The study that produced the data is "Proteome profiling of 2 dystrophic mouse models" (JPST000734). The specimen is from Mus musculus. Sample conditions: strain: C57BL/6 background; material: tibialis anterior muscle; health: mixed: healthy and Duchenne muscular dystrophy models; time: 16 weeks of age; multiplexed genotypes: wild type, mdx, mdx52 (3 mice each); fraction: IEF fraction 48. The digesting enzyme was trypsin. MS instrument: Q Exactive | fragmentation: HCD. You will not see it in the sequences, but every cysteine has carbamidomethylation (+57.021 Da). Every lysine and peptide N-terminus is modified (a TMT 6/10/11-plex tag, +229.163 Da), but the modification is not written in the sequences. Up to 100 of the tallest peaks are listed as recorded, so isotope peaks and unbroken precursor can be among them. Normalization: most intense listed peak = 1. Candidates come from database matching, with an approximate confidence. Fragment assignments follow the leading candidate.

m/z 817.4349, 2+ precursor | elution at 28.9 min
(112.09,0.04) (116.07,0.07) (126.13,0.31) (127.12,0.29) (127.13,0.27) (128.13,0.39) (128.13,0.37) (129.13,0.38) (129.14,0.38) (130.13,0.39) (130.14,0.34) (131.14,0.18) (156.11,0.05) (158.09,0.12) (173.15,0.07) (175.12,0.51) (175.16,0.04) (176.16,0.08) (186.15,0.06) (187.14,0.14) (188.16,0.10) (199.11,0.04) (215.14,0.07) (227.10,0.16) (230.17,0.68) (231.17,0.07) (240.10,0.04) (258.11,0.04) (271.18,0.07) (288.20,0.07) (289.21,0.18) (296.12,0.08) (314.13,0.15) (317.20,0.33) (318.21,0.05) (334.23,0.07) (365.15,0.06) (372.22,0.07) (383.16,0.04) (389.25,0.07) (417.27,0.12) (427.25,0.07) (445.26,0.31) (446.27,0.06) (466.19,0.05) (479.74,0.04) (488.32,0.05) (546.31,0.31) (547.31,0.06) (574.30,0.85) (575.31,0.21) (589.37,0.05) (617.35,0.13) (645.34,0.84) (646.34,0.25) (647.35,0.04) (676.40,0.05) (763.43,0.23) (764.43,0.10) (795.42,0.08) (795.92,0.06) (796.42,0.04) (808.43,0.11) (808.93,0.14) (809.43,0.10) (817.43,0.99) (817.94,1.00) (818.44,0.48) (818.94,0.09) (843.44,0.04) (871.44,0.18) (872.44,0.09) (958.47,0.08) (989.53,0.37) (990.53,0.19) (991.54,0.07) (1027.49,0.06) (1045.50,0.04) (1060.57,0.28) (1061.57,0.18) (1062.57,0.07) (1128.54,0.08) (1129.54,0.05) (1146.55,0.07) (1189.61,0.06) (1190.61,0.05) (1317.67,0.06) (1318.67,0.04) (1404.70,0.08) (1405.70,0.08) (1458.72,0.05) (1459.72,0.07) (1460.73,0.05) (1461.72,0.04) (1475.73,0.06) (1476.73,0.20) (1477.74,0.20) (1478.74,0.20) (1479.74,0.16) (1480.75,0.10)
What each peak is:
- y1, 175.12
- y2, 288.20
- y3, 389.25
- y4, 488.32
- y5, 589.37
- y6, 676.40
- y7, 763.43
- y9, 989.53
- y10, 1060.57
- y11, 1189.61
- y12, 1317.67
- b1, 317.20
- b2, 445.26
- b3, 574.30
- b4, 645.34
- b6, 871.44
- b7, 958.47
- b8, 1045.50
- b9, 1146.55
- y1-NH3, 158.09
- y2-NH3, 271.18
- y3-NH3, 372.22
- b2-H2O, 427.25
- b8-H2O, 1027.49
- b9-H2O, 1128.54
- a1, 289.21
- a2, 417.27
- a3, 546.31
- a4, 617.35
- a6, 843.44
- precursor-H2O(2+), 808.43
- precursor-NH3(2+), 808.93
- precursor(2+), 817.43
- TL-CO internal, 187.14
- PE-CO internal, 199.11
- TL internal, 215.14
- PE internal, 227.10
- QE-H2O internal, 240.10
- QE internal, 258.11
- PES-H2O internal, 296.12
- PES internal, 314.13
- imm(R-NH3), 112.09
- tag ion, 230.17
- tag reporter, 126.13
- tag reporter, 127.12
- tag reporter, 127.13
- tag reporter, 128.13
- tag reporter, 128.13
- tag reporter, 129.13
- tag reporter, 129.14
- tag reporter, 130.13
- tag reporter, 130.14
- tag reporter, 131.14
- tag ion iso1, 231.17
- b1 iso1, 318.21
- b2 iso1, 446.27
- a3 iso1, 547.31
- b3 iso1, 575.31
- b4 iso1, 646.34
- b4 iso2, 647.35
- y7 iso1, 764.43
- precursor-NH3(2+) iso1, 809.43
- precursor(2+) iso1, 817.94
- precursor(2+) iso2, 818.44
- precursor(2+) iso3, 818.94
- b6 iso1, 872.44
- y9 iso1, 990.53
- y9 iso2, 991.54
- y10 iso1, 1061.57
- y10 iso2, 1062.57
- b9-H2O iso1, 1129.54
- y11 iso1, 1190.61
- y12 iso1, 1318.67
Top hit: SQEAPESSTVTLR
Confidence: confident
Modifications: only the fixed ones | Theoretical neutral mass: 1632.8522 Da | Mass error: +1.9 ppm | Explained intensity: 87% | Cleavages seen: 11 of 12 | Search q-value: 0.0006 | Species: Mus musculus | Measured neutral mass: 1632.855 Da